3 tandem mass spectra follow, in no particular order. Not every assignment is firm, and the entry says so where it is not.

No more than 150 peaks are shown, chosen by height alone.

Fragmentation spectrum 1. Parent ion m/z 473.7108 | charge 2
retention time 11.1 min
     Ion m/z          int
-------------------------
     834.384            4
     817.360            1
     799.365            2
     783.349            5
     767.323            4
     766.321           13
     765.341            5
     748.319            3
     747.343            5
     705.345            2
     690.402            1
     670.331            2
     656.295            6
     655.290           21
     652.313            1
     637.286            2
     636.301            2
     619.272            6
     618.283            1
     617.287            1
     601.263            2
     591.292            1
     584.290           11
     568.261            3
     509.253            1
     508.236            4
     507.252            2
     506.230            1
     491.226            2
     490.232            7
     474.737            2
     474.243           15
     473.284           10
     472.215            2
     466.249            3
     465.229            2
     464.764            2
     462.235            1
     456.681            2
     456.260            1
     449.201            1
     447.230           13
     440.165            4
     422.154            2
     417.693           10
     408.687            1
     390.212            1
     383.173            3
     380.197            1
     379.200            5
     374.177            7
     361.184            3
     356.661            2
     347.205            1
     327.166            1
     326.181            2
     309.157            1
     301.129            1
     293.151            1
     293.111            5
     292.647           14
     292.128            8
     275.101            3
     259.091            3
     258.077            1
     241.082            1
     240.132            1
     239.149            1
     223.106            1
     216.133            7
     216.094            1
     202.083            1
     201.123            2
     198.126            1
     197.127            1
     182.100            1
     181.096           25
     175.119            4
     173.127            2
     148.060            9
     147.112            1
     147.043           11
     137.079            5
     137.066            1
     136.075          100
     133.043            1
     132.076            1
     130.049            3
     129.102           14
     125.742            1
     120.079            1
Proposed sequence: unidentified

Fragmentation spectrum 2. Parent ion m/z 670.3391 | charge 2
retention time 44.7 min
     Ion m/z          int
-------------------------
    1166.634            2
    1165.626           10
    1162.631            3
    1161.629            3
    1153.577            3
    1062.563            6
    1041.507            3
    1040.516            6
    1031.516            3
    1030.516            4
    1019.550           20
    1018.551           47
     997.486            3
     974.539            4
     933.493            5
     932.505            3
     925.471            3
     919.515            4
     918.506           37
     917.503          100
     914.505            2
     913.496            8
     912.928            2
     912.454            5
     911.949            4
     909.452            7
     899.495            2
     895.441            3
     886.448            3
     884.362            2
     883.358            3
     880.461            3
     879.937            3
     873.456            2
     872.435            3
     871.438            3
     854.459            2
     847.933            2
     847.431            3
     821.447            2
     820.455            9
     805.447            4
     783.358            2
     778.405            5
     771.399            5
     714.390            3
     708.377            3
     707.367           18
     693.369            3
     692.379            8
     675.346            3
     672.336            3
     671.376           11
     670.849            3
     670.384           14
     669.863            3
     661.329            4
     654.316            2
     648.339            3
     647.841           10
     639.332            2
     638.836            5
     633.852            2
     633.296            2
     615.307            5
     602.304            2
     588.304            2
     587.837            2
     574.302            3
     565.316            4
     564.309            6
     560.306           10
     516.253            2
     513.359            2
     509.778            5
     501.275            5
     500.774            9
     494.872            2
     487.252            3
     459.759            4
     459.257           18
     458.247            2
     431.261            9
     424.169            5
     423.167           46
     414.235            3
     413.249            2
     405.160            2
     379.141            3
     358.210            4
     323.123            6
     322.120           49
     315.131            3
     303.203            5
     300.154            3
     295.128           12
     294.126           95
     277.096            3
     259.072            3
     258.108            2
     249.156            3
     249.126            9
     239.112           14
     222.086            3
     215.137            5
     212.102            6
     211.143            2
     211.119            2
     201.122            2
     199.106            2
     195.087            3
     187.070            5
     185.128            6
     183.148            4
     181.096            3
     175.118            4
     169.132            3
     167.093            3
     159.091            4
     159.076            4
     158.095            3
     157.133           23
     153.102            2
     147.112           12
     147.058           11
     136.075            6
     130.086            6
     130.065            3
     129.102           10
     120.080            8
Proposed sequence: no reliable match

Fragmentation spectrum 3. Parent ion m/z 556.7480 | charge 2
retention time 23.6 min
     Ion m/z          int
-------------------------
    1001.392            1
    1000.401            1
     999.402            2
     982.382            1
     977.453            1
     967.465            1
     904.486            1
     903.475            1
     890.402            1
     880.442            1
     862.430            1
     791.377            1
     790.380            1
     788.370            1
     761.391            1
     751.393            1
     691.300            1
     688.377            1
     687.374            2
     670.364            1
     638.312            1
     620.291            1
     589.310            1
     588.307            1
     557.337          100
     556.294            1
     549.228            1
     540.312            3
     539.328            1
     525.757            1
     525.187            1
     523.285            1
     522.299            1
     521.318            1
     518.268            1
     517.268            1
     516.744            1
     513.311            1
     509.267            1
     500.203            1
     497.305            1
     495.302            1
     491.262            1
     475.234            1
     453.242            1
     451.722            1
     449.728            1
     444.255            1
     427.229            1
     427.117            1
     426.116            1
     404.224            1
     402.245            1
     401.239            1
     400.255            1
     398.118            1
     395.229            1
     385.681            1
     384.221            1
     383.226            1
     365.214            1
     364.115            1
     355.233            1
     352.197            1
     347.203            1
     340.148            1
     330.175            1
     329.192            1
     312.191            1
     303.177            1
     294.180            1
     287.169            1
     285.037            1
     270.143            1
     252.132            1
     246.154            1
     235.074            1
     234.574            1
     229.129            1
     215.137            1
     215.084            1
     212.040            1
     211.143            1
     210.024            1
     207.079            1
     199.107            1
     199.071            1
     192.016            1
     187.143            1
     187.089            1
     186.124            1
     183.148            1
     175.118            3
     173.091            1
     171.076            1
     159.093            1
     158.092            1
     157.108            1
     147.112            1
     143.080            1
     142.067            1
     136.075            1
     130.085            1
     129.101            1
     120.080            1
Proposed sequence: not identified

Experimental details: Sample: Caenorhabditis elegans. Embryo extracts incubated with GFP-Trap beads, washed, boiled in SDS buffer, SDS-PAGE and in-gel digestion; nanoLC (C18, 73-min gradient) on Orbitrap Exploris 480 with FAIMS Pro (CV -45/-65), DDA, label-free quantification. Conditions of this sample: material: embryos; treatment: heat stress (26 °C); extract: GFP-Trap immunoprecipitation. The protease here was trypsin. Instrument: Orbitrap Exploris 480, HCD.